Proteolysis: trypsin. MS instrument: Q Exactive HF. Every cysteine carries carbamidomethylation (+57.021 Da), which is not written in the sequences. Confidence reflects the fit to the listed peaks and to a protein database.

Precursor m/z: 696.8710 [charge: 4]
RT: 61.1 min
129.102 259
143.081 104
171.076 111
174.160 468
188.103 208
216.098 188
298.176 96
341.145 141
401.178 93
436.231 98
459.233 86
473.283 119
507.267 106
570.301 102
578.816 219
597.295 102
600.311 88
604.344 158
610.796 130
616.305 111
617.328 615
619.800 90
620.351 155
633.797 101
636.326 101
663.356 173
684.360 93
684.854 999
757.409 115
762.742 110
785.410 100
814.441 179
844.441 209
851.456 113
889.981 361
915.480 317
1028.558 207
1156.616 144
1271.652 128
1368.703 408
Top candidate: NTQGVAGLGHAPISLPN[Deamidated]QLASHFGLQR [0.98]
Matched intensity: 61%
Bonds covered: 13 of 26
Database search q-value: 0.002
Order not fixed by the main ion series: N1-T2, V5-A11, P12-L15, G24-R27
Fragment assignments: y4 at 473.283; y5 at 620.351; y6 at 757.409; y7 at 844.441; y8 at 915.480; y9 at 1028.558; y10 at 1156.616; y10²⁺ at 578.816; y11 at 1271.652; y11²⁺ at 636.326; y12 at 1368.703; y12²⁺ at 684.854; y16²⁺ at 889.981; y24³⁺ at 814.441; b2 at 216.098; b4 at 401.178; y10-NH3²⁺ at 570.301; b10-H2O²⁺ at 459.233; b13-NH3²⁺ at 600.311; a2 at 188.103; internal PIS at 298.176; internal PN[Deamidated]Q at 341.145